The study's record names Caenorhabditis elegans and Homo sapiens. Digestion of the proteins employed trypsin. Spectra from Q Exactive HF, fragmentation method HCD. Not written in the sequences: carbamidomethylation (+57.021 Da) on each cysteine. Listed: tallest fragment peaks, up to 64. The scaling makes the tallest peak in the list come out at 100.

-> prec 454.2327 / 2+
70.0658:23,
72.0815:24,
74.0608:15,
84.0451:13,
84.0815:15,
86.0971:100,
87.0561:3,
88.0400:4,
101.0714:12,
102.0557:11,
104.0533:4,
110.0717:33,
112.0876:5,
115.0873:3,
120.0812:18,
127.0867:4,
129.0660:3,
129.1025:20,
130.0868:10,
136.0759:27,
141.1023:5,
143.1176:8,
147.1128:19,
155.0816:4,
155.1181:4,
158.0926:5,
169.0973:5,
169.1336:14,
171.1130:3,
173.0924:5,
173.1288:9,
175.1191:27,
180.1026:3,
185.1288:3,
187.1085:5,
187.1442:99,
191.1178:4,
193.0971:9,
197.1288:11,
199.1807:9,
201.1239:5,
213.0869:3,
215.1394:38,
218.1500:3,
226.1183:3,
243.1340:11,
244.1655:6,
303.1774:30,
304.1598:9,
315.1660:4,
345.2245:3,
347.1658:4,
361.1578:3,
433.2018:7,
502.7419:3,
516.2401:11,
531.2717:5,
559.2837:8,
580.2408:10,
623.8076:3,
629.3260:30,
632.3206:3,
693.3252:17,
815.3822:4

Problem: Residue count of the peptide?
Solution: The peptide has 7 residues.

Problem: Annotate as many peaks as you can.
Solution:
175.1191 → y1 +R
304.1598 → y2 +E
433.2018 → y3 +E
580.2408 → y4 +M[Oxidation]
693.3252 → y5 +L
347.1658 → y5++
215.1394 → b2 +TL
158.0926 → y1-NH3
516.2401 → y4-CH4SO
629.3260 → y5-CH4SO
315.1660 → y5-CH4SO++
197.1288 → b2-H2O
74.0608 → a1
187.1442 → a2
84.0451 → imm(E-H2O)
86.0971 → imm(L/I)
102.0557 → imm(E)
104.0533 → imm(M)
112.0876 → imm(R-NH3)

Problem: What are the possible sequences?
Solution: TLLM[Oxidation]EER (near certain)

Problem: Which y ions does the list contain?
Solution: y1, y2, y3, y4 and y5.

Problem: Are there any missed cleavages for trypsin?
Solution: It has none.

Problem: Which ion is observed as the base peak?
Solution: Ion imm(L/I) is the peak at m/z 86.0971: the immonium ion of leucine or isoleucine.

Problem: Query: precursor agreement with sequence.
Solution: m/z calculated: 454.2313. Resulting error: +3.1 ppm.